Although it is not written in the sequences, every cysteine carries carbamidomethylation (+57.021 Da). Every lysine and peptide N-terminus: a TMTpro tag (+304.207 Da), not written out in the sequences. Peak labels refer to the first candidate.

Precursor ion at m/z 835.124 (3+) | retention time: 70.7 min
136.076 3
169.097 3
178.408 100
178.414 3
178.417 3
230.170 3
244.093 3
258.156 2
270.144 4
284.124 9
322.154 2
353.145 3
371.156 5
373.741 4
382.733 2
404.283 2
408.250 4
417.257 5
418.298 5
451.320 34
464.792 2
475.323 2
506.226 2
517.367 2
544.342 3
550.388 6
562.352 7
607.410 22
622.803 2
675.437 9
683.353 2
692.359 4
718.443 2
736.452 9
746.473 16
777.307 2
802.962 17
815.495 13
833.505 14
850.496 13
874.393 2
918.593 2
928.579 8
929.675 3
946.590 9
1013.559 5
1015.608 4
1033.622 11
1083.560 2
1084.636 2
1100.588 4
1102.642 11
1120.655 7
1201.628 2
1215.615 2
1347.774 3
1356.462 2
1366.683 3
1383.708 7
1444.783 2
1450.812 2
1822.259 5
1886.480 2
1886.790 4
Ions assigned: 451.320: y1 +K; 550.388: y2 +V; 607.410: y3 +G; 736.452: y4 +E; 850.496: y5 +N; 1013.559: y6 +Y; 1100.588: y7 +S; 1215.615: y8 +D; 1383.708: y10 +PA; 692.359: y10 2+; 418.298: b1 +L; 475.323: b2 +G; 562.352: b3 +S; 675.437: b4 +L; 746.473: b5 +A; 833.505: b6 +S; 946.590: b7 +L; 1033.622: b8 +S; 1120.655: b9 +S; 718.443: y4-H2O; 1083.560: y7-NH3; 1366.683: y10-NH3; 683.353: y10-H2O 2+; 544.342: b3-H2O; 815.495: b6-H2O; 928.579: b7-H2O; 1015.608: b8-H2O; 1102.642: b9-H2O; 918.593: a7; 169.097: internal PA; 244.093: internal NE; 284.124: internal PAD; 371.156: internal SPAD; 136.076: Imm-Y
Peptide: LGSLASLSSPADSYNEGVK, confident, 99%
Share of listed intensity explained: 57%; Bond coverage: 17 of 18; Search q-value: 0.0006; Source protein: Focal adhesion kinase 1 (PTK2, Q05397); Protein positions: 885-903; Protein's organism: Homo sapiens; Neutral mass: 2502.350 Da; Residues the ladder does not order: P10-A11

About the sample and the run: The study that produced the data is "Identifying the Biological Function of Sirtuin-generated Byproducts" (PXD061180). Source organism: Homo sapiens. Conditions of this sample: strain: HCT116; material: cell lysate; extract: soluble fraction after 48-58 °C heat gradient; multiplexed treatments: water control, O-acetyl-ADP-ribose, ADP-ribose, nicotinamide, NAD, AMP (1 mM each). The peptides result from digestion with trypsin. Fragment spectra were generated by HCD and measured on Orbitrap Fusion Lumos.